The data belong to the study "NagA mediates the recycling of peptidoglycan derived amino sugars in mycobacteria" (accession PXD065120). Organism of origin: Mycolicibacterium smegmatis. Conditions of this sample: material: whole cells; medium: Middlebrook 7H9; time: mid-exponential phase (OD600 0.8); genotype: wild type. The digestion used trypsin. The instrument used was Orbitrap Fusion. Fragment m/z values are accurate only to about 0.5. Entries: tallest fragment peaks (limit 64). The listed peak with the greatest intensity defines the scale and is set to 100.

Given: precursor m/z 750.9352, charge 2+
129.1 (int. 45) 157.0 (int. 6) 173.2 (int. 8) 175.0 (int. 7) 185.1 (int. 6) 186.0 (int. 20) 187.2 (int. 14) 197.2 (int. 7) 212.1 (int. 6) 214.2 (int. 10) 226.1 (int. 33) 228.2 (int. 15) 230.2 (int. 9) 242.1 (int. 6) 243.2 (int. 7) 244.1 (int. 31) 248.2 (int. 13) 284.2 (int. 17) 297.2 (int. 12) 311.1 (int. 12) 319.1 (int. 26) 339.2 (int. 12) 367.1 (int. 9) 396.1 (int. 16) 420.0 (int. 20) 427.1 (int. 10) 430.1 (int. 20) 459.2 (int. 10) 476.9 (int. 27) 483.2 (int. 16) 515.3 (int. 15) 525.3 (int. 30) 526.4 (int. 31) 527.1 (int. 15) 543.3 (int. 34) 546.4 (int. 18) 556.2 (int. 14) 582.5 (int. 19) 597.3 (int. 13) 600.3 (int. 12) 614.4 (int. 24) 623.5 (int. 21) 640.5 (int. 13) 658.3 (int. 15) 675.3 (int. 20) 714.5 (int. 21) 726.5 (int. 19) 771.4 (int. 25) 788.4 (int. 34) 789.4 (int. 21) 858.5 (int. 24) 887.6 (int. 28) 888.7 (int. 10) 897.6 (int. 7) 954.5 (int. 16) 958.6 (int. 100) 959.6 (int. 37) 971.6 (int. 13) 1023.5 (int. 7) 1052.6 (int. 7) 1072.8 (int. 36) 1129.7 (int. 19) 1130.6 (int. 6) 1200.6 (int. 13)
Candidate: VSDKLAVIENLATK
Chance of being right: 99%
Molecular formula: C66H117N17O22
Error: -0.0 ppm
Bonds covered: 9 of 13
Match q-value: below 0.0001
Order taken from the database: V1-D3, N10-L11, T13-K14
Identified fragments: y1-H2O+ (129.1); y2-H2O+ (230.2); y2+ (248.2); b3-H2O+ (284.2); y3+ (319.1); b4+ (430.1); a5+ (515.3); b5-H2O+ (525.3); b5-NH3+ or b10-H2O++ (526.4); b5+ (543.3); y5+ (546.4); b6-NH3+ (597.3); y11++ (600.3); b6+ (614.4); y6-NH3+ or y12++ (658.3); y6+ (675.3); y7+ (788.4); y7+ 13C (789.4); y8+ (887.6); y8+ 13C (888.7); y9+ (958.6); y9+ 13C (959.6); b10-NH3+ (1052.6)